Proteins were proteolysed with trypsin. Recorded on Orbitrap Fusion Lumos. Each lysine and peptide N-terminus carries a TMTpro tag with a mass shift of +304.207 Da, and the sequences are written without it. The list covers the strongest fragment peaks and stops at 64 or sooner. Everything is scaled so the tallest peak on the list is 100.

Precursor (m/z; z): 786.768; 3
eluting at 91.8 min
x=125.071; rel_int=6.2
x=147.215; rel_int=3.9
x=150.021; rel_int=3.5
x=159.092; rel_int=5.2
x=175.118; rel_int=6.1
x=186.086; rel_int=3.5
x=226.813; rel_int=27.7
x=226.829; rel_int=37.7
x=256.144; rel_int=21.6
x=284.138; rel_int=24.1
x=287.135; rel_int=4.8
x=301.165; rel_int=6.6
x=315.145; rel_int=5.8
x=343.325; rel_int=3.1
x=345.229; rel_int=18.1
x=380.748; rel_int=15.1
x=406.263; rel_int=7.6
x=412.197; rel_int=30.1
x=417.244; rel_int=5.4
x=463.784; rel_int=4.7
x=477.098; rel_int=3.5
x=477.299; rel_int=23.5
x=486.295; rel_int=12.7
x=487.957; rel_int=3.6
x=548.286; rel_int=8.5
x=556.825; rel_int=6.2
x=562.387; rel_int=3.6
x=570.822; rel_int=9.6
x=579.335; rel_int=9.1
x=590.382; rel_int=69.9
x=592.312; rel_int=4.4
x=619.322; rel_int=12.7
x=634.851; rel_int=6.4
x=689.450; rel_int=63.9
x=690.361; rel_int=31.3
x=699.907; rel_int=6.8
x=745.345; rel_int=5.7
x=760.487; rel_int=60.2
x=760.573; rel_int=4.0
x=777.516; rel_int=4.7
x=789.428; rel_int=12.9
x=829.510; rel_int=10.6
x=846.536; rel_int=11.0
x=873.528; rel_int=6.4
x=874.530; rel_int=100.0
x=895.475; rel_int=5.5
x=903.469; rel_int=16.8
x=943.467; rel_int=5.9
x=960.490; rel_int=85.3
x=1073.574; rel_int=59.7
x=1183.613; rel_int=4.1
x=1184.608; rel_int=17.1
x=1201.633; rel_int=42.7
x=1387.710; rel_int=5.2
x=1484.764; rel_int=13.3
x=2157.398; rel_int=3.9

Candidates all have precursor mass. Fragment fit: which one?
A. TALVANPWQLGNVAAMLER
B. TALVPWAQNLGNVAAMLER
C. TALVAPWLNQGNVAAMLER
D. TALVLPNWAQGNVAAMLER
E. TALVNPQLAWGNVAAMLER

Answer: A

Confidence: 99%
Explained peaks:
- y1, 175.118
- y3, 417.244
- y4, 548.286
- y5, 619.322
- y6, 690.361
- y7, 789.428
- y8, 903.469
- y9, 960.490
- y10, 1073.574
- y11, 1201.633
- y12, 1387.710
- y13, 1484.764
- b1, 406.263
- b2, 477.299
- b3, 590.382
- b4, 689.450
- b5, 760.487
- b6, 874.530
- y2-NH3, 287.135
- y9-NH3, 943.467
- y11-H2O, 1183.613
- y11-NH3, 1184.608
- y11-H2O++, 592.312
- a3, 562.387
- a6, 846.536
- internal AN, 186.086
- internal PW-CO, 256.144
- internal PW, 284.138
- internal WQ, 315.145
- internal PWQ, 412.197
- Imm-W, 159.092